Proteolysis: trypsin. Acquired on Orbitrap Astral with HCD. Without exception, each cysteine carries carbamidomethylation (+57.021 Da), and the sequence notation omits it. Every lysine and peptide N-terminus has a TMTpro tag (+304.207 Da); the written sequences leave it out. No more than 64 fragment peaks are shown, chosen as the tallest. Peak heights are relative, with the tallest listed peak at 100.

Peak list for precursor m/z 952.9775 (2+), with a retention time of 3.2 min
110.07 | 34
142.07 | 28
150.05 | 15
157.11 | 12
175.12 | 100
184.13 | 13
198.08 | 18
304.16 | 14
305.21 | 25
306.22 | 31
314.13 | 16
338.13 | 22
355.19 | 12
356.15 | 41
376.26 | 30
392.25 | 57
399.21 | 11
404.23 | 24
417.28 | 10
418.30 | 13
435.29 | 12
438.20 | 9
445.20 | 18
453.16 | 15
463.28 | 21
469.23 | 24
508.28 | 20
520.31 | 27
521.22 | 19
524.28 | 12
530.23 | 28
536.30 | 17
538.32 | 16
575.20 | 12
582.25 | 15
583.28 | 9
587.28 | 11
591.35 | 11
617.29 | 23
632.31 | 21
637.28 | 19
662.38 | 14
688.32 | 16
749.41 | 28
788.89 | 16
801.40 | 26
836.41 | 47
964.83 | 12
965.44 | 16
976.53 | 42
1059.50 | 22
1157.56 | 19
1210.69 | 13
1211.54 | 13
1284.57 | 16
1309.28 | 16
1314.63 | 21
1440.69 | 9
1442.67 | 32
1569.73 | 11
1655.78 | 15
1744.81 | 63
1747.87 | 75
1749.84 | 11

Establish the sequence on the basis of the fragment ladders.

The 2+ precursor at m/z 952.9775 corresponds to a neutral mass of 1903.940 Da.

y series, read from the C-terminus, starting from water plus a proton (19.018):
y1 175.12: +156.10 = R
y2 304.16: +129.04 = E
y? 617.29: +313.13 = a gap (residues unknown)
y? 688.32: +71.03 = A
y? 801.40: +113.08 = L/I
y? 1059.50: +258.10 = a mass that would fit E + E
y? 1314.63: +255.13 = a gap (residues unknown)
y? 1442.67: +128.04 = a mass that would fit Q, or A + G
What is left from the last y ion to MH+: 462.28 = a mass that would fit A + S, or G + T, after taking off the terminal +304.21

b series, N-terminal end first, starting from the mass of a proton (1.007):
b1 392.25: +391.24 = S with the terminal +304.21
b2 463.28: +71.03 = A
b3 520.31: +57.03 = G
b4 591.35: +71.04 = A
b5 662.38: +71.03 = A
b6 749.41: +87.03 = S

From b 749.41, y 1059.50 and the neutral mass: 97.05 = P

Partial sequence: SAGAASP<258.10>LA<313.13>ER. L stands for leucine or isoleucine, which have the same mass.

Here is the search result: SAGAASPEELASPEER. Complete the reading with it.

258.10 Da is EE, whose residues add up to 258.085.
313.13 Da is SPE, whose residues add up to 313.127.
The whole peptide comes to 1903.945 Da, against 1903.940 measured.

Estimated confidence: almost certain
Annotation:
m/z 157.11: y1-H2O
m/z 175.12: y1
m/z 304.16: y2
m/z 305.21: whole tag
m/z 314.13: SPE internal
m/z 338.13: PEE-H2O internal
m/z 356.15: PEE internal
m/z 392.25: b1
m/z 435.29: a2
m/z 463.28: b2
m/z 469.23: PEEL internal
m/z 520.31: b3
m/z 591.35: b4
m/z 617.29: y5
m/z 662.38: b5
m/z 688.32: y6
m/z 749.41: b6
m/z 801.40: y7
m/z 1059.50: y9
m/z 1314.63: y12
m/z 1442.67: y14